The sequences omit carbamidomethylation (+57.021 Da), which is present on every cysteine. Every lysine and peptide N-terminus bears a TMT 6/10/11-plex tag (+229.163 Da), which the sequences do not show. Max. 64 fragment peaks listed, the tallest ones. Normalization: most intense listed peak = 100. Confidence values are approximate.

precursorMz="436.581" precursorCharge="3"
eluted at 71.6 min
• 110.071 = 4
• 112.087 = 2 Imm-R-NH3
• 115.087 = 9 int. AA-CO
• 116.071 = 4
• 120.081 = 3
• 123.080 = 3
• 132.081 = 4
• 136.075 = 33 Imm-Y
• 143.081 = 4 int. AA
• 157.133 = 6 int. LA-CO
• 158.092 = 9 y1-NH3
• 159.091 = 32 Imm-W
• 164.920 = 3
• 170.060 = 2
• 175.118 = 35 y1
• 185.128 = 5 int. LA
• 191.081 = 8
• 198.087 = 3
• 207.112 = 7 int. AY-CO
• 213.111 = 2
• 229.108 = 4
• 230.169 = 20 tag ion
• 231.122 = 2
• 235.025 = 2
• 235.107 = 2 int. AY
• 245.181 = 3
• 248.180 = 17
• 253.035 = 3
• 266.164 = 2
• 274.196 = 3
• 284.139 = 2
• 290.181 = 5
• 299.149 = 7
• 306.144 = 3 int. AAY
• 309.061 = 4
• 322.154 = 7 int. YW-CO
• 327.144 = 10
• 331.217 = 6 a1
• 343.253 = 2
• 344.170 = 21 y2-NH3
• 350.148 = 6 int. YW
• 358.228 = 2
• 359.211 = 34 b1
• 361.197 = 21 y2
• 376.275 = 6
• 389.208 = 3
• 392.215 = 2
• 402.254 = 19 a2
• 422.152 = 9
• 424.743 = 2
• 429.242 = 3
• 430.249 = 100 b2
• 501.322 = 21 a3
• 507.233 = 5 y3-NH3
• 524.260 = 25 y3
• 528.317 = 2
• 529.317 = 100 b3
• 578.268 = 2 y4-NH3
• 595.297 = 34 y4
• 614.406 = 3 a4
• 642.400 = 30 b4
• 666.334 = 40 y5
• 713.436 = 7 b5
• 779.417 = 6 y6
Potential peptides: {"EAVLAAYWR": "firm"}
Mods: only the fixed ones | Molecular formula: C59[13C]4H95N14[15N]O15 | Calculated monoisotopic mass: 1306.7237 Da | Explained intensity: 83% | Order not shown by the fragments: none

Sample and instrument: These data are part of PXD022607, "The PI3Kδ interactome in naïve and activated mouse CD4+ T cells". The sample material stems from Mus musculus. Sample conditions: material: CD4+ T cell blasts; extract: streptavidin affinity purification; mixed: p110δ-AviTag vs control pull-down, unstimulated vs TCR-stimulated. Enzymatic digestion was performed using trypsin. Instrument: Q Exactive Plus; fragmentation: HCD.